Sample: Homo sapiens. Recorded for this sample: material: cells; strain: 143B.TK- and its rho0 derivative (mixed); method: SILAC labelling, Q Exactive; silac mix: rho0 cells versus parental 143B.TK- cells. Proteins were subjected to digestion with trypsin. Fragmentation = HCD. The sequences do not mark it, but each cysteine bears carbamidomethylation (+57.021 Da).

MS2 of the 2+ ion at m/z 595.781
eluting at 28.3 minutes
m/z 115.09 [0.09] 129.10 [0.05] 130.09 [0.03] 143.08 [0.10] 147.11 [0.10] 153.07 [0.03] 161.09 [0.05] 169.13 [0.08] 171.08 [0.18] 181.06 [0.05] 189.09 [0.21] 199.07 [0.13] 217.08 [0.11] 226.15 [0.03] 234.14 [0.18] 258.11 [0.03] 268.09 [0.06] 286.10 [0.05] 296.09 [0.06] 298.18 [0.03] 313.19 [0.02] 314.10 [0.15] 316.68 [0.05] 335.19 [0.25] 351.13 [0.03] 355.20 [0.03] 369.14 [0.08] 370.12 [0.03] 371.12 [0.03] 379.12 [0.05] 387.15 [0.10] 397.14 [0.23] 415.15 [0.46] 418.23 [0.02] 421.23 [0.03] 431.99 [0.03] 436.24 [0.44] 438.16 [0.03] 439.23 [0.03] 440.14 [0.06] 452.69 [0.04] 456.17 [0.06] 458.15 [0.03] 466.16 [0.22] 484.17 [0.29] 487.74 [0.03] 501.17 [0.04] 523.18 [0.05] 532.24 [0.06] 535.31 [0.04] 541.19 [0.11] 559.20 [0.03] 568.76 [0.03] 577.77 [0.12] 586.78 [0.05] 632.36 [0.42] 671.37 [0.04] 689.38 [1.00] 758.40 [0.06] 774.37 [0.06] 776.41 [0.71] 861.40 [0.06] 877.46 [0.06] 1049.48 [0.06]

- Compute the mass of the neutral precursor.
  The expression (m/z − 1.00728) × 2 evaluates to 1189.547 Da.

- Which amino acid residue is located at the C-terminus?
  K, lysine.

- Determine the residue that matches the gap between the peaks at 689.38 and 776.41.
  A gap of 87.03 fits serine (S), residue mass 87.03.

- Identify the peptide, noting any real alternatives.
  (-17.03)-QSDTSGPVTTSK
How sure: confident

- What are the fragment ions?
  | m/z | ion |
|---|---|
| 689.38 | y7 |
| 776.41 | y8 |
| 415.15 | b4 |
| 436.24 | y4 |
| 632.36 | y6 |
| 484.17 | b5-18 |
| 335.19 | y3 |
| 397.14 | b4-18 |
| 189.09 | internal TS |
| 234.14 | y2 |
| 171.08 | a2 |
| 314.10 | b3 |
| 199.07 | b2 |
| 217.08 | internal DT |
| 541.19 | b6-18 |
| 387.15 | a4 |
| 147.11 | y1 |
| 877.46 | y9 |
| 758.40 | y8-18 |
| 296.09 | b3-18 |
| 316.68 | y6^2 |
| 181.06 | b2-18 |
| 129.10 | y1-18 |
| 586.78 | precursor-18^2 |
| 286.10 | a3 |
| 161.09 | internal TS-28 |
| 671.37 | y7-18 |
| 535.31 | y5 |
| 439.23 | y9^2 |
| 487.74 | y10-18^2 |
| 355.20 | internal GPVT |
| 130.09 | y1-17 |
| 298.18 | internal PVT |
| 559.20 | b6 |
| 418.23 | y4-18 |

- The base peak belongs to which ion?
  Ion y7 is the peak at m/z 689.38: the last 7 residues (GPVTTSK), charge 1+.

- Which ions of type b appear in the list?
  b2, b3, b4 and b6.

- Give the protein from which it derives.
  Huntingtin (HTT, P42858), residues 1212 to 1223.

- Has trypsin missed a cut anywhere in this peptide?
  None present.